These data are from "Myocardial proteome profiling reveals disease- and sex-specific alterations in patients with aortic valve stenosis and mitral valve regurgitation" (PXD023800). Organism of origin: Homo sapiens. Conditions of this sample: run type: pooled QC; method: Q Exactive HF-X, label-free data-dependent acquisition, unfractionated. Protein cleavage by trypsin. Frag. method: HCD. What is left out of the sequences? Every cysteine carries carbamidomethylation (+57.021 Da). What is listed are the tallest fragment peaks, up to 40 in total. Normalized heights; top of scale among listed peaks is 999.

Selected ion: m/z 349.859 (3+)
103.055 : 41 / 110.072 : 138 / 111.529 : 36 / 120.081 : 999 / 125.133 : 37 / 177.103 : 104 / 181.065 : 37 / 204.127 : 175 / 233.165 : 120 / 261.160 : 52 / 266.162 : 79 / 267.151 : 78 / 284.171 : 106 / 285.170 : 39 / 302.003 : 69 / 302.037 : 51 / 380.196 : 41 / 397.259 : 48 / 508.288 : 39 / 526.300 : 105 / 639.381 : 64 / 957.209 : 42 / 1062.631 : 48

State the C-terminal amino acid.
Lysine (K).

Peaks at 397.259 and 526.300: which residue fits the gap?
For a gap of 129.041, the match is glutamate (E), with residue mass 129.043.

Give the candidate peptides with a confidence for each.
GGFFLEIHK
Confidence: almost certain

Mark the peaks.
  284.171 y2
  397.259 y3
  526.300 y4
  639.381 y5
  266.162 y2-H2O
  508.288 y4-H2O
  233.165 int FL-CO
  261.160 int FL
  380.196 int EIH
  110.072 immonium H
  120.081 immonium F